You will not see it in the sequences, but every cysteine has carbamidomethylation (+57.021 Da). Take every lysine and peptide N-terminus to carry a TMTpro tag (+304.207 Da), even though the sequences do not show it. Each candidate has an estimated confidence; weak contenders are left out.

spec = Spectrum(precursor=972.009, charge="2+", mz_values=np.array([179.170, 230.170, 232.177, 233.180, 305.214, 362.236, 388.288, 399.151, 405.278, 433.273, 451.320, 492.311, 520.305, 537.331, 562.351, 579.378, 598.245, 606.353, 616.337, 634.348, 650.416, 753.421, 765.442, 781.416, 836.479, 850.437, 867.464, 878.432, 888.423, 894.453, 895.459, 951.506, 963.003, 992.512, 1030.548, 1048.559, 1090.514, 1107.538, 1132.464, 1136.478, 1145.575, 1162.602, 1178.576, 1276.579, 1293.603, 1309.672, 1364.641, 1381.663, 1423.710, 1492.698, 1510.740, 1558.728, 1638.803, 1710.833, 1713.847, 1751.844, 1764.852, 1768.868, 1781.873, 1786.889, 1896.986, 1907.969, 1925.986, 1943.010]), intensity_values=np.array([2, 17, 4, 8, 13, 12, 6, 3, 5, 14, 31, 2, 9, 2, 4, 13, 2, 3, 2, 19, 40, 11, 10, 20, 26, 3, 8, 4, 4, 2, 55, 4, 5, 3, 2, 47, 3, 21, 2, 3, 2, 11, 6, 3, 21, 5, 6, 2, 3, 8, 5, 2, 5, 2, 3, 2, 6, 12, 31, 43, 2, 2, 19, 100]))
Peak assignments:
451.320  y1+
579.378  y2+
650.416  y3+
765.442  y4+
836.479  y5+
951.506  y6+
1048.559  y7+
1162.602  y8+
1309.672  y9+
1423.710  y10+
1510.740  y11+
362.236  b1+
433.273  b2+
520.305  b3+
634.348  b4+
781.416  b5+
895.459  b6+
992.512  b7+
1107.538  b8+
1178.576  b9+
1293.603  b10+
1364.641  b11+
1492.698  b12+
562.351  y2-NH3+
1030.548  y7-H2O+
1145.575  y8-NH3+
616.337  b4-H2O+
878.432  b6-NH3+
1090.514  b8-NH3+
1276.579  b10-NH3+
405.278  a2+
492.311  a3+
606.353  a4+
753.421  a5+
867.464  a6+
963.003  precursor-H2O++
1943.010  precursor+
399.151  internal PDAD
598.245  internal PDADAQ
305.214  intact tag
Proposed peptide: GASNFNPDADAQK
Assignment confidence: confident
Modifications: only the fixed ones
Chemical formula: C71[13C]14H133N19[15N]4O28
Bonds covered: 12 of 12
From protein: Annexin (ANXA4, A0A9F5ISV2)
Position in protein: 36-48

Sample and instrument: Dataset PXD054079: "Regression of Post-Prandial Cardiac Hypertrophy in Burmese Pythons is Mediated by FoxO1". The biological source of the sample is Python bivittatus. Sample conditions: material: heart ventricle tissue; mixed: pooled feeding timepoints (TMT multiplex). The digesting enzyme was trypsin. These spectra were measured on Q Exactive HF-X. The peak lists were processed by MaxQuant, which moves fragments of known charge to their 1+ m/z.